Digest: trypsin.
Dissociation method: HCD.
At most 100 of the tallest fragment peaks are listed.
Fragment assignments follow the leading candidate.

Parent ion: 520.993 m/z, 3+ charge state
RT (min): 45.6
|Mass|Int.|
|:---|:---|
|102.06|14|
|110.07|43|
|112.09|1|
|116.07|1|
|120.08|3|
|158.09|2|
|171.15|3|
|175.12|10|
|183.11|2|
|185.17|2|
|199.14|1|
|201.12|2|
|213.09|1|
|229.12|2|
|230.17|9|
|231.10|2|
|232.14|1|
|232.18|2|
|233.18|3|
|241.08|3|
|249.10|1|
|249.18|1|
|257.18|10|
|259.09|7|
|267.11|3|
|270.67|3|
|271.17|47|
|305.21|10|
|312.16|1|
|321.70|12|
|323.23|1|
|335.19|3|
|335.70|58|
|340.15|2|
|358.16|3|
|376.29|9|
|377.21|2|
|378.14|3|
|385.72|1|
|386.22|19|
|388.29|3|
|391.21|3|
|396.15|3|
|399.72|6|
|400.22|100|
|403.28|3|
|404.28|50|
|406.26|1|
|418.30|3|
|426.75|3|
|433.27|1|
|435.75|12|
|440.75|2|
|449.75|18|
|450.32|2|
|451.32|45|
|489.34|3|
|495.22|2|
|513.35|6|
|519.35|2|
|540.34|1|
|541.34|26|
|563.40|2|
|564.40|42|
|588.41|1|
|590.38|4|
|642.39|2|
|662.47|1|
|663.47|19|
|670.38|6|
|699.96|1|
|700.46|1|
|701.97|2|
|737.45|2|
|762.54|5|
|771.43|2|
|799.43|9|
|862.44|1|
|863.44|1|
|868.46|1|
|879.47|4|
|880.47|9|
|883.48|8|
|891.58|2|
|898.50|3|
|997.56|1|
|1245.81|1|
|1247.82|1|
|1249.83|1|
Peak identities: 451.32 is y1 +K(tmtpro) | 564.40 is y2 +L | 663.47 is y3 +V | 762.54 is y4 +V | 891.58 is y5 +E | 404.28 is b1 +(tmtpro)-V | 541.34 is b2 +H | 271.17 is b2++ | 670.38 is b3 +E | 335.70 is b3++ | 799.43 is b4 +E | 400.22 is b4++ | 898.50 is b5 +V | 449.75 is b5++ | 997.56 is b6 +V | 391.21 is b4-H2O++ | 440.75 is b5-H2O++ | 376.29 is a1 | 513.35 is a2 | 642.39 is a3 | 771.43 is a4 | 171.15 is int VV-CO | 199.14 is int VV | 201.12 is int EV-CO | 229.12 is int EV | 231.10 is int EE-CO | 241.08 is int EE-H2O | 249.10 is int HE-H2O | 259.09 is int EE | 267.11 is int HE | 340.15 is int EEV-H2O | 358.16 is int EEV | 378.14 is int HEE-H2O | 396.15 is int HEE | 495.22 is int HEEV | 102.06 is immonium E | 110.07 is immonium H | 305.21 is tag ion
Suggested sequence: (tmtpro)-VHEEVVLK(tmtpro) [near certain, 99%]
Modified residues: a TMTpro tag on the N-terminus and a TMTpro tag on K8; Molecular formula: C59[13C]14H123N13[15N]4O19; Share of listed intensity explained: 76%; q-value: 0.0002; Protein's organism: Homo sapiens; Observed mass: 1559.957 Da; Order taken from the database: none